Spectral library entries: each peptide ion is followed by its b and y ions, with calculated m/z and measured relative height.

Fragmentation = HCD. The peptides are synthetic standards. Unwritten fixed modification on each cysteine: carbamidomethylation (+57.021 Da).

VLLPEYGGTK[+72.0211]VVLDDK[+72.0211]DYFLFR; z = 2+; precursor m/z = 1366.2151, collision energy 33
175.119; 6 = y1+ | 213.160; 5 = b2+ | 322.187; 5 = y2+ | 552.339; 100 = b5+ | 745.403; 2 = y5+
1060.546; 3 = y7+ | 1175.573; 3 = y8+ | 1290.600; 5 = y9+ | 1403.684; 5 = y10+ | 1502.753; 4 = y11+

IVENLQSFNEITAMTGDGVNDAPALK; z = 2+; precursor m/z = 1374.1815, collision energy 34
147.113; 5 = y1+ | 213.160; 20 = b2+ | 260.197; 17 = y2+ | 331.234; 5 = y3+ | 342.202; 7 = b3+
428.287; 100 = y4+ | 456.245; 39 = b4+ | 499.324; 53 = y5+ | 569.329; 23 = b5+ | 614.351; 8 = y6+
697.388; 8 = b6+ | 728.394; 27 = y7+ | 784.420; 3 = b7+ | 827.462; 3 = y8+ | 884.484; 43 = y9+
999.511; 10 = y10+ | 1045.531; 2 = b9+ | 1056.532; 25 = y11+ | 1157.580; 39 = y12+ | 1174.574; 11 = b10+
1288.620; 25 = y13+ | 1359.657; 23 = y14+ | 1460.705; 37 = y15+ | 1573.789; 12 = y16+ | 1702.832; 5 = y17+
1816.875; 6 = y18+ | 1963.943; 5 = y19+

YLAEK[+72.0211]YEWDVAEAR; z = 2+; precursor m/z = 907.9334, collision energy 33
175.119; 27 = y1+ | 246.156; 31 = y2+ | 277.155; 56 = b2+ | 348.192; 18 = b3+ | 375.199; 8 = y3+
446.236; 18 = y4+ | 477.234; 6 = b4+ | 545.304; 48 = y5+ | 660.331; 27 = y6+ | 677.350; 6 = b5+
846.410; 48 = y7+ | 975.453; 55 = y8+ | 1138.516; 100 = y9+ | 1338.632; 36 = y10+ | 1467.675; 22 = y11+
1538.712; 37 = y12+

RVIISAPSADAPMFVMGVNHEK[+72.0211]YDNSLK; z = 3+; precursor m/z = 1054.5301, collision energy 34
147.113; 19 = y1+ | 260.197; 12 = y2+ | 347.229; 8 = y3+ | 369.237; 2 = b7++ | 369.261; 5 = b3+
412.753; 2 = b8++ | 461.272; 19 = y4+ | 482.345; 11 = b4+ | 505.785; 13 = b10++ | 541.304; 25 = b11++
569.377; 8 = b5+ | 576.299; 8 = y5+ | 589.830; 26 = b12++ | 603.293; 6 = y9++ | 640.414; 54 = b6+
655.350; 5 = b13++ | 660.315; 7 = y10++ | 728.884; 6 = b14++ | 738.360; 11 = y12++ | 739.362; 14 = y6+
778.419; 3 = b15++ | 803.880; 10 = y13++ | 824.499; 5 = b8+ | 853.414; 4 = y14++ | 872.450; 2 = b17++
926.949; 2 = y15++ | 939.478; 19 = y7+ | 1010.563; 97 = b10+ | 1040.995; 7 = y17++ | 1047.535; 6 = b20++
1068.521; 18 = y8+ | 1076.514; 3 = y18++ | 1081.600; 100 = b11+ | 1112.056; 7 = b21++ | 1205.580; 15 = y9+
1212.114; 9 = b22++ | 1293.646; 2 = b23++ | 1309.693; 32 = b13+ | 1319.623; 19 = y10+ | 1351.159; 5 = b24++
1408.181; 3 = b25++ | 1418.691; 4 = y11+ | 1451.697; 5 = b26++ | 1453.707; 2 = y26++ | 1456.762; 16 = b14+
1475.713; 24 = y12+ | 1555.830; 12 = b15+ | 1606.753; 19 = y13+ | 1686.871; 5 = b16+ | 1705.821; 8 = y14+
1743.892; 3 = b17+ | 1842.960; 3 = b18+ | 1852.890; 3 = y15+ | 1957.003; 4 = b19+

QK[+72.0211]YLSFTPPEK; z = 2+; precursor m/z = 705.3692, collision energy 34
147.113; 13 = y1+ | 276.155; 3 = y2+ | 286.158; 4 = y5++ | 329.182; 16 = b2+ | 373.208; 20 = y3+
470.261; 100 = y4+ | 492.245; 5 = b3+ | 571.309; 10 = y5+ | 718.377; 8 = y6+ | 805.409; 29 = y7+
918.493; 18 = y8+ | 1081.556; 21 = y9+

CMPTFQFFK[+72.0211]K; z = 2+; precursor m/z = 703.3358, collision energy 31
147.113; 41 = y1+ | 347.229; 48 = y2+ | 385.216; 13 = y5++ | 494.297; 33 = y3+ | 557.800; 82 = y8++
623.320; 3 = y9++ | 641.366; 43 = y4+ | 769.424; 23 = y5+ | 916.493; 23 = y6+ | 1017.540; 15 = y7+
1114.593; 100 = y8+

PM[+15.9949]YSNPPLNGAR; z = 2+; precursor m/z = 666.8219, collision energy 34
175.119; 8 = y1+ | 245.095; 43 = b2+ | 246.156; 1 = y2+ | 303.178; 4 = y3+ | 314.182; 1 = y6++
362.709; 7 = y7++ | 408.159; 9 = b3+ | 417.220; 4 = y4+ | 495.191; 6 = b4+ | 530.305; 2 = y5+
609.234; 8 = b5+ | 627.357; 18 = y6+ | 706.286; 1 = b6+ | 724.410; 100 = y7+ | 838.453; 24 = y8+
916.423; 1 = b8+ | 925.485; 32 = y9+ | 1088.548; 48 = y10+ | 1235.584; 3 = y11+

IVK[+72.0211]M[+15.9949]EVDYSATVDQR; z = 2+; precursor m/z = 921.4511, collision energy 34
175.119; 20 = y1+ | 213.160; 7 = b2+ | 303.178; 100 = y2+ | 413.276; 31 = b3+ | 418.204; 19 = y3+
517.273; 8 = y4+ | 560.311; 4 = b4+ | 618.321; 13 = y5+ | 689.354; 26 = b5+ | 689.358; 26 = y6+
776.390; 35 = y7+ | 788.422; 3 = b6+ | 815.375; 3 = y13++ | 903.449; 5 = b7+ | 939.453; 52 = y8+
1054.480; 62 = y9+ | 1153.545; 41 = b9+ | 1153.548; 41 = y10+ | 1282.591; 51 = y11+ | 1429.626; 20 = y12+
1629.742; 3 = y13+

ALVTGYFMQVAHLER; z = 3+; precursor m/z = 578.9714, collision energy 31
175.119; 30 = y1+ | 185.128; 100 = b2+ | 209.126; 1 = y3++ | 284.197; 14 = b3+ | 304.162; 17 = y2+
362.709; 3 = y6++ | 417.246; 9 = y3+ | 426.738; 8 = y7++ | 442.266; 3 = b5+ | 492.258; 13 = y8++
554.305; 33 = y4+ | 565.792; 12 = y9++ | 625.342; 42 = y5+ | 647.324; 11 = y10++ | 675.835; 26 = y11++
724.410; 39 = y6+ | 726.359; 50 = y12++ | 775.893; 12 = y13++ | 852.469; 28 = y7+ | 983.509; 40 = y8+
1130.578; 25 = y9+ | 1350.662; 6 = y11+

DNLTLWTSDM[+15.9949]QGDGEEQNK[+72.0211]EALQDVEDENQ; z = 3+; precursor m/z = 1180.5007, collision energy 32
147.076; 62 = y1+ | 230.077; 59 = b2+ | 261.119; 100 = y2+ | 343.161; 36 = b3+ | 390.162; 9 = y3+
444.209; 50 = b4+ | 505.189; 13 = y4+ | 557.293; 42 = b5+ | 634.231; 20 = y5+ | 733.300; 12 = y6+
743.372; 32 = b6+ | 844.420; 22 = b7+ | 848.327; 12 = y7+ | 976.385; 16 = y8+ | 1046.479; 23 = b9+
1160.507; 3 = y10+ | 1247.512; 4 = y21++ | 1453.635; 4 = b25++ | 1493.621; 2 = b13+ | 1731.767; 6 = y14+
1808.728; 12 = b16+

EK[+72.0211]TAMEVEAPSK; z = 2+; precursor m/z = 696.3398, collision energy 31
147.113; 100 = y1+ | 234.145; 10 = y2+ | 330.166; 33 = b2+ | 331.198; 62 = y3+ | 380.198; 1 = y7++
402.235; 33 = y4+ | 431.205; 14 = b7++ | 431.214; 14 = b3+ | 445.718; 1 = y8++ | 531.277; 13 = y5+
630.346; 14 = y6+ | 631.818; 1 = y11++ | 759.388; 25 = y7+ | 762.334; 2 = b6+ | 861.402; 1 = b7+
890.429; 21 = y8+ | 961.466; 14 = y9+ | 1062.514; 8 = y10+

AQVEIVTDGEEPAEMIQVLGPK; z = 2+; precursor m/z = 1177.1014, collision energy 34
147.113; 6 = y1+ | 200.103; 100 = b2+ | 244.166; 10 = y2+ | 299.171; 58 = b3+ | 301.187; 38 = y3+
414.271; 26 = y4+ | 428.214; 82 = b4+ | 513.340; 21 = y5+ | 541.298; 39 = b5+ | 640.366; 9 = b6+
641.398; 28 = y6+ | 741.414; 5 = b7+ | 754.482; 13 = y7+ | 885.523; 17 = y8+ | 1014.565; 11 = y9+
1182.655; 94 = y11+ | 1311.698; 26 = y12+ | 1440.740; 11 = y13+ | 1497.762; 41 = y14+ | 1612.789; 19 = y15+
1713.836; 37 = y16+